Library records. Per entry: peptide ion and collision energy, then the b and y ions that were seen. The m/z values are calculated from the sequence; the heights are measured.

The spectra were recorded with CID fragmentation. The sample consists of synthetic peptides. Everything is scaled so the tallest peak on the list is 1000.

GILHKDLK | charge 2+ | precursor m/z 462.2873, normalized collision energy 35
mz[147.11]=388 (y1)
mz[171.11]=196 (b2)
mz[211.13]=144 (b4++)
mz[252.16]=109 (y4++)
mz[260.20]=693 (y2)
mz[275.18]=102 (b5++)
mz[284.20]=169 (b3)
mz[320.69]=207 (y5++)
mz[375.22]=389 (y3)
mz[377.23]=718 (y6++)
mz[389.23]=523 (b7++)
mz[421.26]=350 (b4)
mz[503.32]=273 (y4)
mz[549.35]=333 (b5)
mz[640.38]=609 (y5)
mz[664.38]=1000 (b6)
mz[753.46]=359 (y6)
mz[777.46]=870 (b7)
mz[866.55]=24 (y7)

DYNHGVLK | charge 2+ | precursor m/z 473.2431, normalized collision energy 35
mz[147.11]=86 (y1)
mz[260.20]=118 (y2)
mz[277.18]=19 (y5++)
mz[279.10]=90 (b2)
mz[294.11]=8 (b5++)
mz[334.20]=187 (y6++)
mz[343.65]=6 (b6++)
mz[359.27]=32 (y3)
mz[393.14]=27 (b3)
mz[400.19]=15 (b7++)
mz[415.73]=1000 (y7++)
mz[416.29]=1000 (y4)
mz[530.20]=71 (b4)
mz[553.35]=284 (y5)
mz[587.22]=45 (b5)
mz[667.39]=478 (y6)
mz[686.29]=276 (b6)
mz[799.37]=483 (b7)

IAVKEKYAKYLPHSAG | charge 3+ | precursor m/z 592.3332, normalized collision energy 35
mz[185.13]=105 (b2)
mz[186.09]=48 (y4++)
mz[234.11]=50 (y3)
mz[271.17]=38 (b5++)
mz[284.20]=89 (b3)
mz[291.16]=29 (y6++)
mz[335.22]=37 (b6++)
mz[371.17]=105 (y4)
mz[412.29]=95 (b4)
mz[436.73]=114 (y8++)
mz[452.27]=131 (b8++)
mz[468.22]=380 (y5)
mz[472.25]=186 (y9++)
mz[516.32]=497 (b9++)
mz[541.33]=421 (b5)
mz[581.30]=588 (y6)
mz[597.85]=90 (b10++)
mz[617.83]=117 (y11++)
mz[654.39]=623 (b11++)
mz[669.43]=145 (b6)
mz[682.35]=198 (y12++)
mz[702.92]=152 (b12++)
mz[744.37]=280 (y7)
mz[746.40]=425 (y13++)
mz[771.45]=1000 (b13++)
mz[795.94]=424 (y14++)
mz[831.45]=342 (y15++)
mz[832.49]=93 (b7)
mz[850.48]=80 (b15++)
mz[872.46]=104 (y8)
mz[903.53]=126 (b8)
mz[943.50]=57 (y9)
mz[1031.62]=20 (b9)
mz[1106.56]=28 (y10)
mz[1194.69]=24 (b10)
mz[1234.66]=6 (y11)
mz[1307.77]=11 (b11)
mz[1363.70]=4 (y12)
mz[1404.82]=2 (b12)